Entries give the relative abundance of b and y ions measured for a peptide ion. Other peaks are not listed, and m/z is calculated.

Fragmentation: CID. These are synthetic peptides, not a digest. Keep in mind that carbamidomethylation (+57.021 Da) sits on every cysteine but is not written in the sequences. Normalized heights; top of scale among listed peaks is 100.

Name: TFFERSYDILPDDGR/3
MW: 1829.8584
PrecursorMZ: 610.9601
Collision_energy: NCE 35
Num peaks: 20
232.140 2 y2
249.123 3 b2
280.127 18 y5++
336.669 6 y6++
347.167 2 y3
462.194 3 y4
466.219 1 b7++
523.733 4 b8++
532.256 1 y9++
559.247 100 y5
580.275 34 b9++
636.817 66 b10++
672.331 10 y6
718.344 2 y12++
785.415 1 y7
791.878 31 y13++
900.442 1 y8
1046.458 4 b8
1159.542 12 b9
1272.626 6 b10

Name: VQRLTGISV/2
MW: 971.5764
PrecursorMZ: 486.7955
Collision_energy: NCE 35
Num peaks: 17
205.118 53 y2
228.134 4 b2
318.202 2 y3
328.198 1 b6++
375.224 7 y4
384.235 13 b3
428.256 43 b8++
437.261 4 y8++
476.271 6 y5
497.319 7 b4
589.356 3 y6
598.367 16 b5
655.389 5 b6
745.457 13 y7
768.473 100 b7
855.505 7 b8
873.515 2 y8

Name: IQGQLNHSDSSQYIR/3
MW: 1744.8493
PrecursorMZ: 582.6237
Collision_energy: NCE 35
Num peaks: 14
242.150 7 b2
451.266 1 y3
478.228 1 y8++
497.241 2 b9++
540.314 2 b5
546.757 5 y9++
603.779 2 y10++
660.321 2 y11++
666.357 1 y5
724.350 2 y12++
753.389 100 y6
786.376 1 b14++
816.890 9 y14++
955.448 1 y8

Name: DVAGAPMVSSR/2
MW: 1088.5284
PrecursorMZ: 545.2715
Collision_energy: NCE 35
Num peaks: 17
215.103 10 b2
262.151 2 y2
286.140 8 b3
338.676 3 y6++
343.161 6 b4
349.183 6 y3
414.198 60 b5
438.224 28 y9++
448.251 2 y4
487.758 2 y10++
579.292 2 y5
676.345 100 y6
741.360 6 b8
747.382 7 y7
804.403 24 y8
828.392 3 b9
875.440 35 y9

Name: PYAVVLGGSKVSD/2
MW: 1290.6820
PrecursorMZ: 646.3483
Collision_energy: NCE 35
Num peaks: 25
221.077 26 y2
261.123 18 b2
320.145 8 y3
332.160 40 b3
431.229 59 b4
448.240 13 y4
480.772 3 y10++
486.779 17 b10++
516.290 26 y11++
530.297 94 b5
535.272 11 y5
536.313 48 b11++
579.830 65 b12++
592.294 37 y6
700.403 29 b7
757.424 9 b8
762.399 78 y8
844.456 13 b9
861.468 61 y9
960.536 22 y10
972.551 56 b10
1031.573 30 y11
1071.620 100 b11
1158.652 5 b12
1194.636 3 y12

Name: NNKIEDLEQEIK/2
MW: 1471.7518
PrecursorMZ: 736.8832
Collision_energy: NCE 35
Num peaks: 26
229.093 5 b2
260.197 18 y2
357.188 21 b3
389.239 5 y3
414.217 8 b7++
437.729 5 y7++
470.272 39 b4
517.298 13 y4
542.767 8 b9++
599.315 26 b5
607.288 13 b10++
622.840 58 y10++
646.341 21 y5
663.830 13 b11++
679.862 29 y11++
714.342 76 b6
759.425 45 y6
827.426 11 b7
874.452 34 y7
956.468 11 b8
1003.494 100 y8
1084.527 11 b9
1116.578 76 y9
1213.570 26 b10
1244.673 11 y10
1326.654 39 b11

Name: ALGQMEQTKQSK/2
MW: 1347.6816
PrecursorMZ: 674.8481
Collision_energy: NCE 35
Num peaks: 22
234.145 9 y2
362.203 10 y3
370.208 4 b4
490.298 15 y4
501.249 5 b5
554.277 7 y9++
558.279 2 b10++
582.788 100 y10++
591.346 22 y5
601.795 4 b11++
630.292 12 b6
639.330 18 y11++
719.405 15 y6
758.350 4 b7
848.447 35 y7
859.398 6 b8
979.488 40 y8
987.493 9 b9
1107.546 1 y9
1115.551 14 b10
1164.568 17 y10
1202.583 10 b11

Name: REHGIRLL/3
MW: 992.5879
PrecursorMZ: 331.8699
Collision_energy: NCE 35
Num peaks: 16
132.102 4 y1
212.109 100 b3++
240.619 20 b4++
245.186 3 y2
257.689 5 y4++
286.151 58 b2
297.161 3 b5++
354.729 24 y6++
375.212 20 b6++
401.287 39 y3
419.251 1 y7++
423.210 34 b3
431.754 10 b7++
480.231 8 b4
514.371 21 y4
571.393 91 y5

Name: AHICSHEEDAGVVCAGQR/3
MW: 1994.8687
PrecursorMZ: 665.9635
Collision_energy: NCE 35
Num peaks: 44
209.103 6 b2
216.122 1 y4++
296.137 2 y5++
303.178 3 y2
322.187 5 b3
345.671 7 y6++
353.658 1 b6++
360.199 11 y3
418.179 5 b7++
423.716 2 y8++
431.236 17 y4
459.235 2 y9++
482.218 7 b4
516.748 1 y10++
540.214 23 b9++
569.250 4 b5
575.733 39 b10++
581.269 2 y11++
591.267 54 y5
604.243 78 b11++
645.791 5 y12++
653.778 100 b12++
690.335 76 y6
703.312 40 b13++
706.309 3 b6
714.320 2 y13++
757.836 3 y14++
783.327 16 b14++
789.404 11 y7
818.846 11 b15++
835.352 1 b7
837.852 13 y15++
846.425 27 y8
847.357 18 b16++
894.394 42 y16++
911.386 6 b17++
917.462 9 y9
1032.489 5 y10
1079.421 2 b9
1150.458 2 b10
1161.532 2 y11
1207.480 5 b11
1306.548 5 b12
1405.616 1 b13

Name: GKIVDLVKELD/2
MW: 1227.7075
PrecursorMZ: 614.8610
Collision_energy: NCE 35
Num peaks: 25
186.124 6 b2
247.129 4 y2
299.208 9 b3
358.713 5 y6++
376.171 4 y3
398.276 16 b4
416.227 1 y7++
427.279 4 b8++
465.761 2 y8++
491.800 13 b9++
504.266 27 y4
513.303 29 b5
522.303 4 y9++
548.342 100 b10++
586.350 21 y10++
603.335 15 y5
626.387 10 b6
716.419 27 y6
725.456 35 b7
831.446 30 y7
853.551 10 b8
930.514 34 y8
982.593 12 b9
1043.598 21 y9
1095.677 2 b10

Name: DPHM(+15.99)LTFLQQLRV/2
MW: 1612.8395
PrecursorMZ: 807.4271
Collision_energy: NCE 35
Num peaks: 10
515.330 1 y4
643.389 3 y5
701.387 76 y11++
748.888 3 b12++
749.914 100 y12++
756.473 2 y6
903.541 2 y7
1004.589 3 y8
1117.673 3 y9
1264.708 3 y10

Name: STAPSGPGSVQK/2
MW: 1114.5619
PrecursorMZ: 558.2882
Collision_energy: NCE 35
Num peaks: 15
260.124 2 b3
275.171 2 y2
428.730 100 y9++
444.209 3 b5
461.272 1 y4
464.248 45 y10++
501.230 3 b6
514.772 1 y11++
615.346 5 y6
672.367 8 y7
759.400 3 y8
841.405 1 b10
856.452 27 y9
927.489 3 y10
969.464 3 b11

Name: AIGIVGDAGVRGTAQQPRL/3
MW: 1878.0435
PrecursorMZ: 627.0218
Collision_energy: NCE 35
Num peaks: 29
185.128 2 b2
242.150 4 b3
355.234 8 b4
356.709 2 y6++
385.256 2 y3
454.302 8 b5
505.293 2 b11++
511.324 2 b6
513.314 5 y4
533.804 1 b12++
563.328 2 y10++
584.328 2 b13++
591.839 6 y11++
619.846 2 b14++
641.373 1 y5
683.875 1 b15++
684.871 7 y13++
697.388 3 b8
712.410 2 y6
713.381 36 y14++
747.905 3 b16++
754.409 2 b9
762.916 59 y15++
796.431 1 b17++
819.458 6 y16++
847.968 100 y17++
853.478 1 b10
870.479 2 y8
874.482 4 b18++

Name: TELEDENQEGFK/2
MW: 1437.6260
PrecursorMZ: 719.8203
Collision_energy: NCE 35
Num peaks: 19
231.098 33 b2
294.181 4 y2
344.182 19 b3
351.203 22 y3
473.224 25 b4
480.245 28 y4
548.233 2 y9++
588.251 17 b5
604.775 100 y10++
608.304 13 y5
831.337 2 b7
851.389 33 y7
959.395 11 b8
966.416 91 y8
1088.438 16 b9
1095.459 65 y9
1145.459 4 b10
1208.543 74 y10
1292.528 20 b11